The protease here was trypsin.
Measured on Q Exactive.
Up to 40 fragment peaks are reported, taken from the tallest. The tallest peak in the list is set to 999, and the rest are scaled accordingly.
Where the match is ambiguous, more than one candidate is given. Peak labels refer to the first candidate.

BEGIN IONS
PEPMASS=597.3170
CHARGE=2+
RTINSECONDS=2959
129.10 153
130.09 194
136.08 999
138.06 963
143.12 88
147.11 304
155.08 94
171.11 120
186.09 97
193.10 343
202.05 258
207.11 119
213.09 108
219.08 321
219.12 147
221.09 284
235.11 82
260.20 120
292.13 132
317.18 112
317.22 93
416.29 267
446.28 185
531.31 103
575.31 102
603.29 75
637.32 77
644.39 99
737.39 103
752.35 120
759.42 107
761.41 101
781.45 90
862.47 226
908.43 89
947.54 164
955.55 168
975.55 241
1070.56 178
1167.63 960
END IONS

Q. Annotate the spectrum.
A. 129.10: y1-H2O, 130.09: y1-NH3, 147.11: y1, 155.08: b2-CH4SO, 219.08: b2, 260.20: y2, 446.28: y3, 761.41: y6, 862.47: y7, 975.55: y8

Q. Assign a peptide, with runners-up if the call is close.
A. AM(ox)LTDSIWIK (99%)

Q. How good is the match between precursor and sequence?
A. Computed m/z 597.3154, giving +2.7 ppm error.

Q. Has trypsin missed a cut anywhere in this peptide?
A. No site was missed.

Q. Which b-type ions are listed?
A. b2.

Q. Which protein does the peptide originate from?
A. Major outer sheath protein (TPE_2758, S5ZXI9, Treponema pedis), residues 450 to 459.